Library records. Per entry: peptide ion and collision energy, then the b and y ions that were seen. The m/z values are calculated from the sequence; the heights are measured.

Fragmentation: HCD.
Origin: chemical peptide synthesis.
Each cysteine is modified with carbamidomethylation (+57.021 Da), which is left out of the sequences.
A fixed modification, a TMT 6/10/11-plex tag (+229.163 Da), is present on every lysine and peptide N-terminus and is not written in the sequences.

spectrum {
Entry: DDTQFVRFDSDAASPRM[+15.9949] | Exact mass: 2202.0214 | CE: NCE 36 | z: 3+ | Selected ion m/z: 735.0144
Mz = 166.053, int = 30, id = y1
Mz = 345.197, int = 20, id = b1
Mz = 419.207, int = 7, id = y3
Mz = 460.224, int = 59, id = b2
Mz = 506.239, int = 4, id = y4
Mz = 546.288, int = 17, id = b7++
Mz = 561.272, int = 13, id = b3
Mz = 648.313, int = 15, id = y6
Mz = 677.335, int = 72, id = b9++
Mz = 689.330, int = 46, id = b4
Mz = 720.852, int = 7, id = b10++
Mz = 778.365, int = 100, id = b11++
Mz = 813.883, int = 22, id = b12++
Mz = 836.399, int = 30, id = b5
Mz = 849.402, int = 24, id = b13++
Mz = 850.372, int = 17, id = y8
Mz = 872.410, int = 7, id = y15++
Mz = 892.918, int = 24, id = b14++
Mz = 935.467, int = 9, id = b6
Mz = 941.444, int = 4, id = b15++
}

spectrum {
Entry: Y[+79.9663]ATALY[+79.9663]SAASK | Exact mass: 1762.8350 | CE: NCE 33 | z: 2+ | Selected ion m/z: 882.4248
Mz = 376.276, int = 100, id = y1
Mz = 463.308, int = 93, id = y2
Mz = 473.200, int = 80, id = b1
Mz = 534.345, int = 59, id = y3
Mz = 544.237, int = 56, id = b2
Mz = 605.382, int = 33, id = y4
Mz = 645.285, int = 56, id = b3
Mz = 692.414, int = 62, id = y5
Mz = 716.322, int = 58, id = b4
Mz = 829.406, int = 68, id = b5
Mz = 935.444, int = 48, id = y6
Mz = 1048.528, int = 40, id = y7
Mz = 1072.436, int = 27, id = b6
Mz = 1119.565, int = 44, id = y8
Mz = 1159.468, int = 5, id = b7
Mz = 1220.613, int = 39, id = y9
Mz = 1230.505, int = 10, id = b8
Mz = 1291.650, int = 32, id = y10
Mz = 1301.542, int = 23, id = b9
}

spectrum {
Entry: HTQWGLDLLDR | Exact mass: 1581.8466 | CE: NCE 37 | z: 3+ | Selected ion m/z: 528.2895
Mz = 175.119, int = 60, id = y1
Mz = 184.118, int = 9, id = b1++
Mz = 234.642, int = 8, id = b2++
Mz = 290.146, int = 9, id = y2
Mz = 298.671, int = 24, id = b3++
Mz = 367.229, int = 53, id = b1
Mz = 391.711, int = 8, id = b4++
Mz = 403.230, int = 27, id = y3
Mz = 420.222, int = 65, id = b5++
Mz = 468.277, int = 40, id = b2
Mz = 476.764, int = 2, id = b6++
Mz = 516.314, int = 73, id = y4
Mz = 534.277, int = 6, id = b7++
Mz = 596.335, int = 71, id = b3
Mz = 631.341, int = 82, id = y5
Mz = 744.425, int = 30, id = y6
Mz = 782.415, int = 4, id = b4
Mz = 801.446, int = 100, id = y7
Mz = 839.436, int = 18, id = b5
Mz = 987.526, int = 41, id = y8
Mz = 1067.547, int = 3, id = b7
}

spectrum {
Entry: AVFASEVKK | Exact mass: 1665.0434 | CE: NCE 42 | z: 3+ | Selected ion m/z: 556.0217
Mz = 301.207, int = 57, id = b1
Mz = 376.276, int = 100, id = y1
Mz = 400.276, int = 46, id = b2
Mz = 416.805, int = 17, id = y3++
Mz = 481.326, int = 5, id = y4++
Mz = 524.842, int = 12, id = y5++
Mz = 547.344, int = 20, id = b3
Mz = 560.361, int = 15, id = y6++
Mz = 618.381, int = 20, id = b4
Mz = 633.895, int = 27, id = y7++
Mz = 645.895, int = 11, id = b8++
Mz = 683.429, int = 21, id = y8++
Mz = 705.413, int = 10, id = b5
Mz = 733.534, int = 6, id = y2
Mz = 832.602, int = 5, id = y3
Mz = 834.456, int = 17, id = b6
Mz = 933.524, int = 8, id = b7
Mz = 1048.677, int = 7, id = y5
Mz = 1119.714, int = 5, id = y6
}

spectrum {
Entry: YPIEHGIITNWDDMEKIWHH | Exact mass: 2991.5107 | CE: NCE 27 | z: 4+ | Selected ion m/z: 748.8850
Mz = 156.077, int = 88, id = y1
Mz = 435.240, int = 38, id = b5++
Mz = 463.750, int = 100, id = b6++
Mz = 520.292, int = 75, id = b7++
Mz = 576.834, int = 25, id = b8++
Mz = 605.324, int = 12, id = y7++
Mz = 684.380, int = 12, id = b10++
Mz = 732.413, int = 38, id = b4
Mz = 754.376, int = 25, id = y16+++
Mz = 801.080, int = 12, id = b16+++
Mz = 813.390, int = 12, id = y10++
Mz = 838.775, int = 12, id = b17+++
Mz = 870.412, int = 25, id = y11++
Mz = 920.936, int = 38, id = y12++
Mz = 946.488, int = 25, id = b19+++
Mz = 977.478, int = 38, id = y13++
Mz = 1062.530, int = 38, id = y15++
}

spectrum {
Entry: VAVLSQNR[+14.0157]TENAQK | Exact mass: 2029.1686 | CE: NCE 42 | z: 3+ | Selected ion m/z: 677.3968
Mz = 329.239, int = 86, id = b1
Mz = 376.276, int = 100, id = y1
Mz = 400.276, int = 95, id = b2
Mz = 499.344, int = 90, id = b3
Mz = 504.334, int = 43, id = y2
Mz = 575.371, int = 23, id = y3
Mz = 612.428, int = 54, id = b4
Mz = 671.388, int = 12, id = b10++
Mz = 689.414, int = 36, id = y4
Mz = 699.460, int = 27, id = b5
Mz = 728.409, int = 12, id = b11++
Mz = 766.423, int = 18, id = y11++
Mz = 818.457, int = 30, id = y5
Mz = 851.476, int = 32, id = y13++
Mz = 919.505, int = 40, id = y6
Mz = 941.562, int = 9, id = b7
}

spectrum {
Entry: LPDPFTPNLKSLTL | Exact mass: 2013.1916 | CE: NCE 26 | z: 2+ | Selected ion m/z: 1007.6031
Mz = 343.254, int = 55, id = b1
Mz = 555.334, int = 100, id = b3
Mz = 730.440, int = 4, id = y11++
Mz = 790.524, int = 2, id = y5
Mz = 791.474, int = 6, id = b10++
Mz = 799.455, int = 2, id = b5
Mz = 834.990, int = 4, id = b11++
Mz = 836.480, int = 17, id = y13++
Mz = 891.532, int = 12, id = b12++
Mz = 900.503, int = 4, id = b6
Mz = 903.608, int = 1, id = y6
Mz = 942.056, int = 10, id = b13++
Mz = 1114.703, int = 6, id = y8
Mz = 1215.751, int = 2, id = y9
Mz = 1459.872, int = 19, id = y11
Mz = 1671.952, int = 4, id = y13
}

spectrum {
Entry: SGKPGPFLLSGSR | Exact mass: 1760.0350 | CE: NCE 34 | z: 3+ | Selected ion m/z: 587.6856
Mz = 175.119, int = 34, id = y1
Mz = 262.151, int = 2, id = y2
Mz = 317.202, int = 12, id = b1
Mz = 319.172, int = 6, id = y3
Mz = 366.244, int = 94, id = b3++
Mz = 374.224, int = 6, id = b2
Mz = 406.204, int = 14, id = y4
Mz = 414.771, int = 4, id = b4++
Mz = 438.751, int = 4, id = y8++
Mz = 443.282, int = 42, id = b5++
Mz = 491.808, int = 2, id = b6++
Mz = 515.788, int = 7, id = y10++
Mz = 519.289, int = 15, id = y5
Mz = 565.342, int = 75, id = b7++
Mz = 621.884, int = 100, id = b8++
Mz = 632.373, int = 14, id = y6
Mz = 678.426, int = 51, id = b9++
Mz = 694.417, int = 7, id = y11++
Mz = 721.942, int = 23, id = b10++
Mz = 722.927, int = 22, id = y12++
Mz = 731.482, int = 10, id = b3
Mz = 750.453, int = 13, id = b11++
Mz = 779.441, int = 7, id = y7
Mz = 793.969, int = 28, id = b12++
Mz = 876.494, int = 10, id = y8
Mz = 933.515, int = 5, id = y9
Mz = 1030.568, int = 28, id = y10
}

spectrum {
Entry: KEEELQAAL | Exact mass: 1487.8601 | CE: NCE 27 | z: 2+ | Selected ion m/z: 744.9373
Mz = 132.102, int = 1, id = y1
Mz = 203.139, int = 2, id = y2
Mz = 274.176, int = 1, id = y3
Mz = 402.235, int = 2, id = y4
Mz = 487.782, int = 8, id = b4++
Mz = 544.324, int = 11, id = b5++
Mz = 587.428, int = 1, id = b1
Mz = 608.353, int = 66, id = b6++
Mz = 643.871, int = 93, id = b7++
Mz = 644.361, int = 61, id = y6
Mz = 679.390, int = 100, id = b8++
Mz = 974.556, int = 2, id = b4
Mz = 1087.640, int = 4, id = b5
Mz = 1215.698, int = 2, id = b6
}

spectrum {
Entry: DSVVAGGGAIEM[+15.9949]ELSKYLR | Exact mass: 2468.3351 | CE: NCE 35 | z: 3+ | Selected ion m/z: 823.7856
Mz = 175.119, int = 83, id = y1
Mz = 345.197, int = 83, id = b1
Mz = 432.229, int = 50, id = b2
Mz = 504.824, int = 50, id = y6++
Mz = 531.298, int = 100, id = b3
Mz = 630.366, int = 100, id = b4
Mz = 701.403, int = 50, id = b5
Mz = 758.425, int = 17, id = b6
Mz = 872.468, int = 50, id = b8
Mz = 895.556, int = 17, id = y5
Mz = 943.505, int = 100, id = b9
Mz = 1056.589, int = 17, id = b10
}